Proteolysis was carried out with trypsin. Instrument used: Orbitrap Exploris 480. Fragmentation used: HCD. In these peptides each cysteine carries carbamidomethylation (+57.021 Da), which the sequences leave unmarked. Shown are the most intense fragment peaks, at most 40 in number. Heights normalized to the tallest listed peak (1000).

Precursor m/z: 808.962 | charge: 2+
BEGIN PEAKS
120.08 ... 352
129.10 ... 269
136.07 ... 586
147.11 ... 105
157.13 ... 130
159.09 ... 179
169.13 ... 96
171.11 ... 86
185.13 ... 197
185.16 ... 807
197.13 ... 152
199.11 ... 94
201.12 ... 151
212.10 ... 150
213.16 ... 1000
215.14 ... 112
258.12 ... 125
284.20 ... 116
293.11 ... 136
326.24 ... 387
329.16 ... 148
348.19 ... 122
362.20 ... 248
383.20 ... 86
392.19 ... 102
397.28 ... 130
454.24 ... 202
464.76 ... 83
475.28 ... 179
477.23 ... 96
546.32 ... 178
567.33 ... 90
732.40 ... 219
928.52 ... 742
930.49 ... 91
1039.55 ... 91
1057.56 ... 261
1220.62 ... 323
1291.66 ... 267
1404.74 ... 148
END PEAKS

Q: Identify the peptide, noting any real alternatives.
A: IVLAYEPVWAIGTGK
ID confidence: fairly high, 90%

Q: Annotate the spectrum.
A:
y1-H2O	129.10
Y immonium	136.07
y1	147.11
int(LA-CO)	157.13
W immonium	159.09
int(PV-CO)	169.13
int(IG)	171.11
int(LA)	185.13
a2	185.16
int(PV)	197.13
b2	213.16
int(VLA)	284.20
int(YE)	293.11
b3	326.24
int(LAY)	348.19
y4	362.20
int(PVW)	383.20
b4	397.28
int(PVWA)	454.24
y9++	464.76
y5	475.28
int(LAYE)	477.23
y6	546.32
int(PVWAI)	567.33
y7	732.40
y9	928.52
y10-H2O	1039.55
y10	1057.56
y11	1220.62
y12	1291.66
y13	1404.74

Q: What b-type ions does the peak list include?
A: b2, b3 and b4.

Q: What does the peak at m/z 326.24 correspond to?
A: The signal at m/z 326.24 corresponds to b3, namely the first 3 residues (IVL), charge 1+.

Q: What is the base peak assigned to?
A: Peak m/z 213.16 -> b2: the first 2 residues (IV), charge 1+.

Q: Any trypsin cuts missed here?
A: No.